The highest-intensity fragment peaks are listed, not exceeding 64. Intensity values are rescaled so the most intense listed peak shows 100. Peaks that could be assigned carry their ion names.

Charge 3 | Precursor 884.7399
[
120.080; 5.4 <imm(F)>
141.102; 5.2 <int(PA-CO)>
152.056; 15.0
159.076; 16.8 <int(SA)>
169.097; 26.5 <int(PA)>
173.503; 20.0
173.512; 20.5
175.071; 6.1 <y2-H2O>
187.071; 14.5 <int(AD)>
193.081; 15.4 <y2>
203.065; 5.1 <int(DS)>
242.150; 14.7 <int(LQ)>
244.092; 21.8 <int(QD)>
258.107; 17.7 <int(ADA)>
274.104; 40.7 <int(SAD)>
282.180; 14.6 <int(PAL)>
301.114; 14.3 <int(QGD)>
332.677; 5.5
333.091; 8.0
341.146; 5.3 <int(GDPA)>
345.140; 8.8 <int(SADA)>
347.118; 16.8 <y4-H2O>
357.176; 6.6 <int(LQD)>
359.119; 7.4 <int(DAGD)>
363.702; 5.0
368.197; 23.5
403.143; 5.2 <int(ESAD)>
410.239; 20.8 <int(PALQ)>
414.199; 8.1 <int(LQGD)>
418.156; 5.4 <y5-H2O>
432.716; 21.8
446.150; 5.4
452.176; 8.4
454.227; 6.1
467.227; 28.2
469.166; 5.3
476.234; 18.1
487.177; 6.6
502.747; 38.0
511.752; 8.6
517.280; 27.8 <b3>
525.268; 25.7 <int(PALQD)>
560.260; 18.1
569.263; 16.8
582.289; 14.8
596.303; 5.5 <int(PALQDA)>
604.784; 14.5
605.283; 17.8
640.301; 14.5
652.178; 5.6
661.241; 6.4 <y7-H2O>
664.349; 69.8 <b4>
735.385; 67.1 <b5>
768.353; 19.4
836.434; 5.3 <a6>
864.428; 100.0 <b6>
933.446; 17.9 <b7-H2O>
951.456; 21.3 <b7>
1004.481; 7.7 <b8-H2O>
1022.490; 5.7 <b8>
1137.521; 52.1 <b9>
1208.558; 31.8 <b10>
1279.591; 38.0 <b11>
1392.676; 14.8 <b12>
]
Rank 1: [+229.1629]-GTEFAESADAALQGDPALQDAGDSS, probability 90%
Elemental formula: C107[13C]4H171N28[15N]O46
Matched intensity: 69%
Backbone bonds with an ion: 11 of 24
Precursor neutral mass: 2651.198 Da

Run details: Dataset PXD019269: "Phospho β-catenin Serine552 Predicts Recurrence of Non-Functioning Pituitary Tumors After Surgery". Biological source: Homo sapiens. Proteins were subjected to digestion with trypsin. Instrument: LTQ Orbitrap; fragmentation: HCD.